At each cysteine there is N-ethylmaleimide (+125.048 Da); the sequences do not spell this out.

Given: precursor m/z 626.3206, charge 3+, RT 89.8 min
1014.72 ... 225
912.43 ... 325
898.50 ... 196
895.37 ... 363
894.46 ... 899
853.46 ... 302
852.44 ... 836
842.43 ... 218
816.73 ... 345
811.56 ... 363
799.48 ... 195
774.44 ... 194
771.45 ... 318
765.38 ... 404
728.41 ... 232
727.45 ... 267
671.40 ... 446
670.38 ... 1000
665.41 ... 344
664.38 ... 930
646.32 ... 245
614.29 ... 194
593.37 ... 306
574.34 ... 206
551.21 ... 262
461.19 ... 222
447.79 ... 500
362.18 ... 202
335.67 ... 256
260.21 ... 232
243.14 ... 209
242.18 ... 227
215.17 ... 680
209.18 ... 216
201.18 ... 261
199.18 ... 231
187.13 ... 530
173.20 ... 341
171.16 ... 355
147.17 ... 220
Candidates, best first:
* [Acetyl]-VNTHGIFTISTASMVEK | medium
Precursor neutral mass: 1875.940 Da
Assignments: {"147.17": "y1", "447.79": "b8-H2O(2+)", "551.21": "b5", "593.37": "y5", "646.32": "b6-H2O or y6-H2O", "664.38": "y6 or b6", "765.38": "y7", "811.56": "y15(2+)", "852.44": "y8", "853.46": "y8 iso1", "912.43": "b8"}

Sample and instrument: Organisms in this study: Homo sapiens and Mus musculus. Sample conditions: extract: in-gel tryptic digest. Protease for the digest: trypsin. Measured on Orbitrap Fusion Lumos (HCD). Fragment masses are of low resolution, good to about 0.5 m/z.